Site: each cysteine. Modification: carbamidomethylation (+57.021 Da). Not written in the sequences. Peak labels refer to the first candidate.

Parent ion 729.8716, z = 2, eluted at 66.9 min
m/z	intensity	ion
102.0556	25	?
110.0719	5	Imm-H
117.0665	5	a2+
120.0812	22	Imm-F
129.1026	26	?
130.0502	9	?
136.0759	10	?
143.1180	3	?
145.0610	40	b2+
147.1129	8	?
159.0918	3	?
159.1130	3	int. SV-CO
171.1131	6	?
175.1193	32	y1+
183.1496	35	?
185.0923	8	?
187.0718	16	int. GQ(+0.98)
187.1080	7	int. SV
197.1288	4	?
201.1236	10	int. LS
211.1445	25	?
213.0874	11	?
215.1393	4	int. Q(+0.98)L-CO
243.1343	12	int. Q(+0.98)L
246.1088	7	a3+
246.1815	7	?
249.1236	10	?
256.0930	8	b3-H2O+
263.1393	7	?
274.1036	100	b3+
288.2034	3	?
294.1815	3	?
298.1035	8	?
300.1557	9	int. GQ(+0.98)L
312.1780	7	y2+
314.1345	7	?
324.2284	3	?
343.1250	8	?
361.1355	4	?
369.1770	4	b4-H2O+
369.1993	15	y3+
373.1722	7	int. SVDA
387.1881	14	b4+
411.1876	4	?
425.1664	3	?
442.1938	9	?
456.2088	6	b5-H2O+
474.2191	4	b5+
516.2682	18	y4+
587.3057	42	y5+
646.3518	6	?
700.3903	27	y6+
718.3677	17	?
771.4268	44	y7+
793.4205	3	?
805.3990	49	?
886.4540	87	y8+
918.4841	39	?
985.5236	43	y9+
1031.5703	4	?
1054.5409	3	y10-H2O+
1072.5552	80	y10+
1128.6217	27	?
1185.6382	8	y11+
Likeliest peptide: SGQ(+0.98)LSVDAIAFGHR
How sure: 98%
Could also be: n/a
Modifications: deamidation on Q3; Formula: C63H99N19O21; Cleavages seen: 12 of 13; Precursor neutral mass: 1457.729 Da; Order not shown by the fragments: S1-G2

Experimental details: The protein sample was treated with trypsin for digestion. Measured on Q Exactive.